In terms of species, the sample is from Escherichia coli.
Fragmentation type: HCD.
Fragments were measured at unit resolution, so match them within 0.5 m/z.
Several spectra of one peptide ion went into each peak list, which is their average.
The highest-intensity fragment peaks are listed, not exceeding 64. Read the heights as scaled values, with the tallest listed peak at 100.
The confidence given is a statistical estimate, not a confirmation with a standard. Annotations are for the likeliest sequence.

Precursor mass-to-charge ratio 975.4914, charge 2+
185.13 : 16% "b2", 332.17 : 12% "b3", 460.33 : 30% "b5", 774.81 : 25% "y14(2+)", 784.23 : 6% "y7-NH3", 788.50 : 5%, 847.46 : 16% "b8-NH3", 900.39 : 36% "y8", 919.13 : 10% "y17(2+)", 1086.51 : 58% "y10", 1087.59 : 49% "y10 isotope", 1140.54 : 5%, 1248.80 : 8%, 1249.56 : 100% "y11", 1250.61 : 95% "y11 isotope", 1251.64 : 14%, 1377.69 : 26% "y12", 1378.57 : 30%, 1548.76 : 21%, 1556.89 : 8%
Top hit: LAFAGLKYADVGSFDYGR
Posterior probability: 99%
Modifications: none | Elemental formula: C91H132N22O26 | Calculated monoisotopic mass: 1948.9683 Da | Bonds covered: 9 of 17 | From protein: Outer membrane porin F (ompF, P02931) | Organism: Escherichia coli | Order not shown by the fragments: A9-D10, V11-R18